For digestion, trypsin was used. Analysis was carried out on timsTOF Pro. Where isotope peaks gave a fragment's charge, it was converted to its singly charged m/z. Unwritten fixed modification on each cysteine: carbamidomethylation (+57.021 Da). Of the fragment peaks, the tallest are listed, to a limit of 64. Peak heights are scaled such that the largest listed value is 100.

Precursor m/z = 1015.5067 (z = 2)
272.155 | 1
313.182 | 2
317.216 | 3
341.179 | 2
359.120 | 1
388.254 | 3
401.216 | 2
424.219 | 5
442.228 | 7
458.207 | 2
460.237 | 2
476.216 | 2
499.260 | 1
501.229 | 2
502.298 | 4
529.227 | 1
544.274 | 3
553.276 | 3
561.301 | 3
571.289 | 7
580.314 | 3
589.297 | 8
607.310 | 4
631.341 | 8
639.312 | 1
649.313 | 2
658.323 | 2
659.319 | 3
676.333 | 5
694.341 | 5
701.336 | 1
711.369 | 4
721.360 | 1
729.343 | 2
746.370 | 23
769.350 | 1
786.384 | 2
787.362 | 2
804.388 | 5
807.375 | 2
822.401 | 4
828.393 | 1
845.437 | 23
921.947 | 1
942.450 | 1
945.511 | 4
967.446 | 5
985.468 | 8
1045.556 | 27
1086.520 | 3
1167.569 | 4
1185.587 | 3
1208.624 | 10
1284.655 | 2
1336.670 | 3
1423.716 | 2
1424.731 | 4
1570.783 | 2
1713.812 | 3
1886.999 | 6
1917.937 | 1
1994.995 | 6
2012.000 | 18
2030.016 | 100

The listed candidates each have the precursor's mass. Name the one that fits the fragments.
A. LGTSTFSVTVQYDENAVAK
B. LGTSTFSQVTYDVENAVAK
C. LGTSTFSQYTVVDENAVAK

Pick C, LGTSTFSQYTVVDENAVAK. b and y ion matches: 13 for A, 15 for B and 20 for C.

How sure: 99%
Fragment assignments: 317.216 is y3, 388.254 is y4, 502.298 is y5, 631.341 is y6, 746.370 is y7, 845.437 is y8, 1045.556 is y10, 1208.624 is y11, 1336.670 is y12, 1423.716 is y13, 1570.783 is y14, 460.237 is b5, 607.310 is b6, 694.341 is b7, 822.401 is b8, 985.468 is b9, 1086.520 is b10, 1185.587 is b11, 1284.655 is b12, 1713.812 is b16, 729.343 is y7-17, 921.947 is y17-17^2+, 341.179 is b4-18, 442.228 is b5-18, 589.297 is b6-18, 676.333 is b7-18, 804.388 is b8-18, 967.446 is b9-18, 1167.569 is b11-18, 2030.016 is precursor, 359.120 is int(DEN)